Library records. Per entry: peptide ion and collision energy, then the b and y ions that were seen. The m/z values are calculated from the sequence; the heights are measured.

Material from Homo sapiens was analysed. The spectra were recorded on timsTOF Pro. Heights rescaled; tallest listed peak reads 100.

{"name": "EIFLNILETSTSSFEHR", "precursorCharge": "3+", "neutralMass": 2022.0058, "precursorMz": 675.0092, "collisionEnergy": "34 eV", "mz_array": [441.2205, 503.2864, 526.2438, 675.3209, 730.4134, 762.3529, 890.9468, 950.4326, 1180.5229], "intensity_array": [89, 34, 100, 32, 34, 69, 77, 24, 20], "assignment": ["y3", "b4", "y9²⁺", "y5", "b6", "y6", "y15²⁺", "y8", "y10"]}

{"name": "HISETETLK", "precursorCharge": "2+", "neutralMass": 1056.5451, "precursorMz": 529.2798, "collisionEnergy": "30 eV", "mz_array": [251.1503, 361.2445, 490.2871, 568.2725, 591.3348, 697.3151, 720.3774, 798.3629, 807.4094, 920.4935], "intensity_array": [49, 59, 36, 32, 57, 34, 64, 55, 100, 45], "assignment": ["b2", "y3", "y4", "b5", "y5", "b6", "y6", "b7", "y7", "y8"]}

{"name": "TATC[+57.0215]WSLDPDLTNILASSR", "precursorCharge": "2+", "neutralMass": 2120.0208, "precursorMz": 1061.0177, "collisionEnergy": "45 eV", "mz_array": [420.2201, 533.3042, 707.2817, 861.4789, 935.3928, 974.5629, 1186.6426, 1260.5565, 1301.6696, 1414.7537, 1501.7856, 1701.8153], "intensity_array": [48, 37, 24, 54, 100, 35, 41, 7, 27, 48, 22, 37], "assignment": ["y4", "y5", "b6", "y8", "b8", "y9", "y11", "b11", "y12", "y13", "y14", "b15"]}

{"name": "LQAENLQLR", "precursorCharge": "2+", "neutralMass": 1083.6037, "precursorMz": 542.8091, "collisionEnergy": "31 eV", "mz_array": [416.2616, 529.3456, 643.3886, 669.3566, 772.4312, 843.4683, 971.5269], "intensity_array": [34, 38, 21, 22, 13, 100, 18], "assignment": ["y3", "y4", "y5", "b6", "y6", "y7", "y8"]}

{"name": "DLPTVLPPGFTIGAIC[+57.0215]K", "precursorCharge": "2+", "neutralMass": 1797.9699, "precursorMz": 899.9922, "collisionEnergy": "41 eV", "mz_array": [427.2187, 526.2872, 639.3712, 762.4178, 1063.5604, 1138.6143, 1160.6133, 1273.6973, 1372.7657, 1473.8134], "intensity_array": [56, 81, 63, 100, 60, 52, 99, 40, 58, 21], "assignment": ["b4", "b5", "b6", "y7", "y10", "b11", "y11", "y12", "y13", "y14"]}

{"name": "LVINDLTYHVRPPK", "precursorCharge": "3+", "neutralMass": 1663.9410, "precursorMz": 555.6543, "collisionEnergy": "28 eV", "mz_array": [341.2183, 497.3195, 555.8246, 596.3879, 670.3595, 726.9016, 733.4468, 776.4357, 896.5101, 997.5578, 1110.6418, 1225.6688], "intensity_array": [28, 27, 33, 31, 100, 63, 35, 67, 36, 23, 15, 24], "assignment": ["y3", "y4", "y9²⁺", "y5", "y11²⁺", "y12²⁺", "y6", "y13²⁺", "y7", "y8", "y9", "y10"]}

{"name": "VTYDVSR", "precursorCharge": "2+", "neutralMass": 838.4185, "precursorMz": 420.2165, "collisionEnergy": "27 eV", "mz_array": [262.1510, 361.2194, 476.2463, 639.3097, 740.3574], "intensity_array": [37, 71, 100, 96, 100], "assignment": ["y2", "y3", "y4", "y5", "y6"]}

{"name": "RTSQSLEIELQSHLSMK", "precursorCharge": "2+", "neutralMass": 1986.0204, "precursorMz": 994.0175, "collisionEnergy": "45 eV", "mz_array": [365.1853, 802.4053, 1285.6747, 1314.6722, 1372.7067], "intensity_array": [100, 64, 62, 56, 20], "assignment": ["y3", "b7", "b11", "y11", "b12"]}

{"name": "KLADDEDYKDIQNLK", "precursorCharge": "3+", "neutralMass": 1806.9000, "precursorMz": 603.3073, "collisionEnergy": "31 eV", "mz_array": [374.2398, 428.2504, 429.7558, 502.2984, 511.2875, 543.2773, 568.8010, 597.2697, 615.3824, 653.8117, 672.3199, 730.4094, 748.3492, 783.8677, 787.3469, 840.4098, 858.5043, 950.4102, 1021.5677, 1078.5051, 1306.6161], "intensity_array": [32, 19, 23, 24, 26, 25, 23, 28, 21, 38, 23, 31, 14, 100, 23, 24, 19, 17, 3, 14, 16], "assignment": ["y3", "b4", "y7²⁺", "y4", "y8²⁺", "b5", "y9²⁺", "b10²⁺", "y5", "b11²⁺", "b6", "y6", "y12²⁺", "y13²⁺", "b7", "y14²⁺", "y7", "b8", "y8", "b9", "b11"]}